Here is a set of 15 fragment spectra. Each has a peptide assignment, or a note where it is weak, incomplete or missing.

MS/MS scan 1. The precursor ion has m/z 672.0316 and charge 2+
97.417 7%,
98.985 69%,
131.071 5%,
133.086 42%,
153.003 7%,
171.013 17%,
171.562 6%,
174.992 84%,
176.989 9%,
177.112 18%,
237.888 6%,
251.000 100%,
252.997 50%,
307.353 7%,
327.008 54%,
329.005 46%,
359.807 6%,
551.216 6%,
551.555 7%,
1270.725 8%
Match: no reliable match

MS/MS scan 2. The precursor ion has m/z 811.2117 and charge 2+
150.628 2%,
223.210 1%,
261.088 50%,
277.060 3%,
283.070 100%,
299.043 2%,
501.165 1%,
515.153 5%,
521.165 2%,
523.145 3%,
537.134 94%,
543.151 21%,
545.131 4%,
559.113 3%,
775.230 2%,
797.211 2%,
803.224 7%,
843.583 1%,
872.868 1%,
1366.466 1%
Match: no reliable match

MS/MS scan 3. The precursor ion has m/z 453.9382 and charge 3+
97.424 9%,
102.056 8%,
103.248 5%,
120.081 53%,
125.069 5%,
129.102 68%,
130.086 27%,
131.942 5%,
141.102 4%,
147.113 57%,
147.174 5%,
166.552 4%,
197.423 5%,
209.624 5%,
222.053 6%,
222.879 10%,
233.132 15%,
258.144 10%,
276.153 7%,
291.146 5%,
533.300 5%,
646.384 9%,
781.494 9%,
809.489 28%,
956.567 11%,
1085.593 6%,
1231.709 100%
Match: KPVRIETLFEK
Probability correct: 0.85
PTMs: none | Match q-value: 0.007 | Stretches of unproven order: P2-F9
Explained peaks: y10 = 1231.709 | y1-H2O = 129.102 | y1 = 147.113 | imm. F = 120.081 | y1-NH3 = 130.086 | y2-H2O = 258.144 | imm. E = 102.056 | y2 = 276.153

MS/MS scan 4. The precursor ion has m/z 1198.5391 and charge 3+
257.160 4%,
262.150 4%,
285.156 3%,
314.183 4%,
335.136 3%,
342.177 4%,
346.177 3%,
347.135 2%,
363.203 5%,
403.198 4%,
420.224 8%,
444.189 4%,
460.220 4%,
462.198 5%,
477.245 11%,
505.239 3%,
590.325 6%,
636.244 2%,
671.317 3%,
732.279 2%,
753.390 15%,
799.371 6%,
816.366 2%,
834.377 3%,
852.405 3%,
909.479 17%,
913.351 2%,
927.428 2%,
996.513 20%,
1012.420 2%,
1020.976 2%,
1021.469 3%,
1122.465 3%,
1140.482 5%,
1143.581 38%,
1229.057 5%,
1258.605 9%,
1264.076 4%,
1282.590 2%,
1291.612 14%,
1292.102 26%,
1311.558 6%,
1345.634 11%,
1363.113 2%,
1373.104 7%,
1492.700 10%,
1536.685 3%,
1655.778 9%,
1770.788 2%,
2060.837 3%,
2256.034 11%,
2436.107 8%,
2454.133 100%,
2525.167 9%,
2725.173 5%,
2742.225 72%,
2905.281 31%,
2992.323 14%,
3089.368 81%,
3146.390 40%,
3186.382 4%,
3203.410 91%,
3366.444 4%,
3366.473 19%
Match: unidentified

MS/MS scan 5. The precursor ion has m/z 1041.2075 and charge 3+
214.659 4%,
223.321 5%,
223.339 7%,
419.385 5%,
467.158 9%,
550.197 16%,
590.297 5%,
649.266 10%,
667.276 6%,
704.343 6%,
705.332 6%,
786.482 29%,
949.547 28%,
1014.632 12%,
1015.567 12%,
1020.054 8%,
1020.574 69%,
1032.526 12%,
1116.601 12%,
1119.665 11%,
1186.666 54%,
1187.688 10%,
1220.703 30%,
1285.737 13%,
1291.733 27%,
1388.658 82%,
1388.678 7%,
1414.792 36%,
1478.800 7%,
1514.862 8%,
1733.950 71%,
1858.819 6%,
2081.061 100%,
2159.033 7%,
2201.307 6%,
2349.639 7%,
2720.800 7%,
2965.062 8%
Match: none found

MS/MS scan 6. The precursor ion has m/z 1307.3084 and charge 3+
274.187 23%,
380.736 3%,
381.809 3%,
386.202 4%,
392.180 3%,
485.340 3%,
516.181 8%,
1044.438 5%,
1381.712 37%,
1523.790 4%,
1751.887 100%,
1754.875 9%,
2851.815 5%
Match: AGEGVGC(cam)GNEIEDAIKNGAVKVPSWPLYYALNTGDVR
Probability correct: 0.60
Explained peaks: y15 = 1751.887 | y12 = 1381.712 | y2 = 274.187 | b11 = 1044.438 | internal LNTG = 386.202

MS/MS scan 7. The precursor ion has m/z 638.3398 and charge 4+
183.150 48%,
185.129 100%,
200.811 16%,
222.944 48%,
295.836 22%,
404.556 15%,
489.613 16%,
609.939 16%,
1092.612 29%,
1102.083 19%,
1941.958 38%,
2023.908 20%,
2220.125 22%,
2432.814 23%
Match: ALLTPITFSLLHATDFADRYER
Probability correct: 0.60
Explained peaks: b2 = 185.129 | y16 = 1941.958

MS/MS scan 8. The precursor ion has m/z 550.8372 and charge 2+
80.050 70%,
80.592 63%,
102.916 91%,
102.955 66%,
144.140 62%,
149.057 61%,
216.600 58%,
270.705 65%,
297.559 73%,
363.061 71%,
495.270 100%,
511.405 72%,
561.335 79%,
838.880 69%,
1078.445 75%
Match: ALEIIKTNAK
Probability correct: 0.55
Explained peaks: y5 = 561.335

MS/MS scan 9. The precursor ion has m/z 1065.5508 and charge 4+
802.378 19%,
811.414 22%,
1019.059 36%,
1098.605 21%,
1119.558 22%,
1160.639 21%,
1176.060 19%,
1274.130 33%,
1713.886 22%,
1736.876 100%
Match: VLETIKDDLAC(cam)VIIEPVLGGAGC(cam)VPPAKGYLEGLQEFC(cam)K
Probability correct: 0.60
Explained peaks: y15 = 1736.876 | y24^2+ = 1274.130 | y14-H2O^2+ = 811.414 | y21^2+ = 1119.558 | b10 = 1098.605 | y22^2+ = 1176.060

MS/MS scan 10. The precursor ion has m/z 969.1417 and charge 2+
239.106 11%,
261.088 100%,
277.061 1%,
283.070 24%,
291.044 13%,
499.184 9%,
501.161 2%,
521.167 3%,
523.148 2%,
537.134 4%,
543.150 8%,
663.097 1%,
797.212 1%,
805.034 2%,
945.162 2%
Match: unidentified

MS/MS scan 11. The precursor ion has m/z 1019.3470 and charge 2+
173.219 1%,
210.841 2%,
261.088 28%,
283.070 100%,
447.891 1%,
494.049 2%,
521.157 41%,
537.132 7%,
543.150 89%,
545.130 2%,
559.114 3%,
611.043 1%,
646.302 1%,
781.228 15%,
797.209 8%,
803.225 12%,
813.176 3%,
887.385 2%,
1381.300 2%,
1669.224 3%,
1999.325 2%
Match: unidentified

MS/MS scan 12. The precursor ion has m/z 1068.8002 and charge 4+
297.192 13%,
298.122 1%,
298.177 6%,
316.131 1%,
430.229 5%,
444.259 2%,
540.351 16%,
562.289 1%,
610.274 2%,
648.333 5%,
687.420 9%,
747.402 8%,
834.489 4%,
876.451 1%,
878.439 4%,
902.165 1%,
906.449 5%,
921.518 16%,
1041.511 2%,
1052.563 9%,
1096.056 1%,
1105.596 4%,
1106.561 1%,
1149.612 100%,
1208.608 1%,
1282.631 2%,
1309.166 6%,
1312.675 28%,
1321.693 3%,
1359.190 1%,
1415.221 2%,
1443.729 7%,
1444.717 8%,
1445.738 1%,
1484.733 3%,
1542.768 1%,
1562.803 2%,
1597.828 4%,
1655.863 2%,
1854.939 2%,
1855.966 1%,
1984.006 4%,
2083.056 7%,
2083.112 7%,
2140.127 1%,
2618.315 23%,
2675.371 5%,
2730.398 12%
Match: TTINPAITHGVSEYLGSLEVGKYADIVMYPMSFFPAKPK
Probability correct: 0.99
PTMs: none | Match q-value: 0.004 | Stretches of unproven order: T1-N4, P5-V11, S12-E13, S17-L18, K22-D25, P35-K39
Explained peaks: y10 = 1149.612 | y11 = 1312.675 | y23 = 2618.315 | y8 = 921.518 | y5 = 540.351 | internal PAK = 297.192 | b26 = 2730.398 | y6 = 687.420 | y9 = 1052.563 | b20 = 2083.056 | y12 = 1443.729 | b3-H2O = 298.177 | b25^2+ = 1309.166 | b4 = 430.229 | y24 = 2675.371 | y11-NH3^2+ = 648.333 | y7 = 834.489 | b11 = 1105.596 | b15 = 1597.828 | b19 = 1984.006 | b13 = 1321.693 | b14 = 1484.733 | b18 = 1854.939 | y14 = 1655.863 | b27^2+ = 1415.221 | internal FPAK = 444.259 | y13 = 1542.768 | internal PMS-H2O = 298.122 | internal PMS = 316.131 | b21 = 2140.127

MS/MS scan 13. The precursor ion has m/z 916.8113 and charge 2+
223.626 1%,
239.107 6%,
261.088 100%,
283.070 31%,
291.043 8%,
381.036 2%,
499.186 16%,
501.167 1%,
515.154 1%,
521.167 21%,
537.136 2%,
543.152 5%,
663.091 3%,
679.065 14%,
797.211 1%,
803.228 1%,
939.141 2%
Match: no reliable match

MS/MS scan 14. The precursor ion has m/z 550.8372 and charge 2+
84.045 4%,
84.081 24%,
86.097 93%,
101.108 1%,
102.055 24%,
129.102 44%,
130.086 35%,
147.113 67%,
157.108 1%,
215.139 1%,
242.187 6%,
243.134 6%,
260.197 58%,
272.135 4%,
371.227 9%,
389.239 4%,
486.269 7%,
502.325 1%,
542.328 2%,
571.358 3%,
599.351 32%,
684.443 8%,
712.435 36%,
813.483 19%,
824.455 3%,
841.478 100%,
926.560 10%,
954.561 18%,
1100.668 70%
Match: KENLDKLLK
Probability correct: 0.30
Explained peaks: b7 = 841.478 | imm. L/I = 86.097 | precursor = 1100.668 | y1 = 147.113 | y2 = 260.197 | y1-H2O = 129.102 | y1-NH3 = 130.086 | imm. E = 102.055 | imm. K-NH3 = 84.081 | a7 = 813.483 | b8 = 954.561 | a8 = 926.560 | y2-H2O = 242.187 | imm. E-H2O = 84.045 | b7-NH3 = 824.455 | precursor-NH3^2+ = 542.328 | a1 = 101.108

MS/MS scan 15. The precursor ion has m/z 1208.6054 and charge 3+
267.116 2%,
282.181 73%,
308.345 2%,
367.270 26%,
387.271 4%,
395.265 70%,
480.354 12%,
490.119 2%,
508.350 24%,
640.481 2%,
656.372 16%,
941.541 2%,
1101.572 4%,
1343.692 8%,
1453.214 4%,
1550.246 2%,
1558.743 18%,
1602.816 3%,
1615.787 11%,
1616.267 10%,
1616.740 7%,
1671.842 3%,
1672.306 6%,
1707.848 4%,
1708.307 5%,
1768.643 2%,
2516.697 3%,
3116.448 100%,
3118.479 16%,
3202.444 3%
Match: unidentified

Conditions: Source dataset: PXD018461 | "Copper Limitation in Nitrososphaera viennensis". The biological source of the sample is Nitrososphaera viennensis EN76. For digestion, trypsin was used. The measurements were made on Q Exactive Plus. Charge deconvolution was applied to those fragments whose charge was readable.